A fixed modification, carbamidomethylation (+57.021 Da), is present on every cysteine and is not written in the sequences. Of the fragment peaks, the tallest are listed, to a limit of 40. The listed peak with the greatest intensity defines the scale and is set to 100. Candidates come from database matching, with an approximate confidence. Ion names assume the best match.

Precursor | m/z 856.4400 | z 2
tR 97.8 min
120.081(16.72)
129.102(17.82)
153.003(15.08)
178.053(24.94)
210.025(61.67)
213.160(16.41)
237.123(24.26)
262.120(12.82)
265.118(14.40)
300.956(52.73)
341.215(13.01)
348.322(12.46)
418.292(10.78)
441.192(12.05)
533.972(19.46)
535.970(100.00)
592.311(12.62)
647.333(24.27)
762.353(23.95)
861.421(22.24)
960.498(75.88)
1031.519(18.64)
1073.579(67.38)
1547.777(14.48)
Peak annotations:
Imm-F	120.081
a2	237.123
b2	265.118
y5	647.333
y6	762.353
y7	861.421
y8	960.498
y9	1073.579
Best match: TYFNIIVVDSCKPR, good, 90%
PTMs: only the fixed ones
Theoretical neutral mass: 1710.8763 Da
Mass error: -6.4 ppm
Cleavages seen: 6 of 13

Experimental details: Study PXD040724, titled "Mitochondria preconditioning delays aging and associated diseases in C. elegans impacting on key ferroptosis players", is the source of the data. Species of origin: Caenorhabditis elegans. Recorded for this sample: material: whole worms; extract: tryptic digest of worm lysate. Protease used: trypsin. The instrument in this experiment was Q Exactive.